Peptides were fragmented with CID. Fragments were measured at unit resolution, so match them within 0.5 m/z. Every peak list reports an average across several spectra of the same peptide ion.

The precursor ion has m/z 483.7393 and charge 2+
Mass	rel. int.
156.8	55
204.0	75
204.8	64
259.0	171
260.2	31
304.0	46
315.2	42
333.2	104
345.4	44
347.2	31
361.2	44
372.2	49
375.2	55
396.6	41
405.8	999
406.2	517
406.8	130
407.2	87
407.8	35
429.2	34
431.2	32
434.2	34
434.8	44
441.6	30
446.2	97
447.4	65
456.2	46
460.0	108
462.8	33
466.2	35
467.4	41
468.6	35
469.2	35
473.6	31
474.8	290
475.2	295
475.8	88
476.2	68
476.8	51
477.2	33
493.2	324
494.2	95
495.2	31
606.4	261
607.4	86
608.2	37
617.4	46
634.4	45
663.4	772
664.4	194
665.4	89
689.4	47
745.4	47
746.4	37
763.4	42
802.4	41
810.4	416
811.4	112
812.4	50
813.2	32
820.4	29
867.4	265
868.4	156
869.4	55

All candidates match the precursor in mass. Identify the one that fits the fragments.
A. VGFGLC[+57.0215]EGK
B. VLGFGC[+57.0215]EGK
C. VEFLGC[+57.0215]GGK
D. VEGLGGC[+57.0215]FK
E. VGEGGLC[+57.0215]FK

VGFGLC[+57.0215]EGK, option A.

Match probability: 99%
Assignments:
315.2 → y3-H2O
333.2 → y3
361.2 → b4
405.8 → y7++
434.2 → y8++
456.2 → b5-H2O
474.8 → precursor-H2O++
493.2 → y4
494.2 → y4 isotope
606.4 → y5
607.4 → y5 isotope
634.4 → b6
663.4 → y6
664.4 → y6 isotope
745.4 → b7-H2O
763.4 → b7
802.4 → b8-H2O
810.4 → y7
811.4 → y7 isotope
820.4 → b8
867.4 → y8
868.4 → y8 isotope